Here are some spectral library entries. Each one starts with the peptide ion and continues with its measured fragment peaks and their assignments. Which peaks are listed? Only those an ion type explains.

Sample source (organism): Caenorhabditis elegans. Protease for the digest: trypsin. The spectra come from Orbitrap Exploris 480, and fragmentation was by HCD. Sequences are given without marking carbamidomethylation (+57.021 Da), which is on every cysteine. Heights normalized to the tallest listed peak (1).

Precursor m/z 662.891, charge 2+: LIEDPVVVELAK
129.102 ... 0.044 y1-H2O+
130.086 ... 0.021 y1-NH3+
147.112 ... 0.041 y1+
169.133 ... 0.045 int(PV-CO)
197.127 ... 0.047 int(PV)
199.179 ... 1.000 a2+
215.138 ... 0.043 int(IE-CO)
218.148 ... 0.035 y2+
227.174 ... 0.386 b2+
243.133 ... 0.045 int(IE)
245.076 ... 0.014 int(ED)
296.196 ... 0.039 int(PVV)
331.232 ... 0.039 y3+
356.217 ... 0.033 b3+
358.159 ... 0.046 int(IED)
395.264 ... 0.025 int(PVVV)
427.769 ... 0.162 y8++
441.196 ... 0.027 int(EDPV)
460.274 ... 0.079 y4+
471.244 ... 0.044 b4+
485.284 ... 0.021 y9++
524.308 ... 0.036 int(PVVVE)
559.342 ... 0.125 y5+
637.385 ... 0.044 int(PVVVEL)
658.409 ... 0.097 y6+
757.475 ... 0.032 y7+
854.531 ... 0.444 y8+
969.557 ... 0.217 y9+
1080.588 ... 0.045 y10-H2O+
1098.599 ... 0.551 y10+
1211.675 ... 0.047 y11+
Posterior probability: 99%

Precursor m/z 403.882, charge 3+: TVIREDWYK
129.101 ... 0.370 y1-H2O+
130.086 ... 0.291 y1-NH3+
136.075 ... 0.452 Y immonium
147.112 ... 0.374 y1+
159.091 ... 0.088 W immonium
173.127 ... 1.000 a2+
183.112 ... 0.025 b2-H2O+
201.122 ... 0.115 b2+
292.165 ... 0.033 y2-H2O+
310.173 ... 0.093 y2+
448.715 ... 0.042 y6++
496.255 ... 0.096 y3+
505.256 ... 0.611 y7++
514.259 ... 0.314 int(IRED)
554.789 ... 0.213 y8++
740.315 ... 0.039 y5+
879.392 ... 0.022 y6-NH3+
896.421 ... 0.018 y6+
Posterior probability: 99%

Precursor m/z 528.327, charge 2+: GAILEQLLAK
129.065 ... 0.196 b2+
129.101 ... 0.219 y1-H2O+
147.112 ... 0.287 y1+
214.155 ... 0.254 a3+
218.148 ... 0.139 y2+
242.148 ... 0.583 b3+
331.234 ... 0.159 y3+
353.180 ... 0.143 int(LEQ-H2O)
371.193 ... 0.281 int(LEQ)
484.274 ... 0.113 b5+
572.374 ... 0.224 y5+
701.415 ... 0.734 y6+
814.498 ... 1.000 y7+
Posterior probability: 99%

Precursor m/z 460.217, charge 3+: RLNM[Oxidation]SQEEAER
158.092 ... 1.000 y1-NH3+
175.119 ... 0.260 y1+
266.136 ... 0.212 b4++
300.648 ... 0.170 b5-H2O++
309.654 ... 0.153 b5++
375.198 ... 0.328 y3+
384.235 ... 0.443 b3+
438.199 ... 0.166 b7++
504.241 ... 0.339 y4+
531.272 ... 0.321 b4+
615.276 ... 0.229 y5-H2O+
633.282 ... 0.632 y5+
Posterior probability: 99%

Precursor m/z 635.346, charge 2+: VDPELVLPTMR
175.119 ... 0.188 y1+
187.107 ... 0.098 a2+
199.107 ... 0.339 int(PT)
215.102 ... 0.135 b2+
227.102 ... 0.842 int(PE)
340.184 ... 0.497 int(PEL)
411.258 ... 0.141 int(VLPT)
439.251 ... 0.244 int(PELV)
487.237 ... 0.090 y4-NH3+
504.258 ... 0.852 y4+
519.295 ... 0.102 y9-H2O++
528.295 ... 0.541 y9++
554.274 ... 0.113 b5+
617.338 ... 0.808 y5+
716.410 ... 1.000 y6+
829.492 ... 0.863 y7+
958.537 ... 0.403 y8+
1055.592 ... 0.254 y9+
Posterior probability: 99%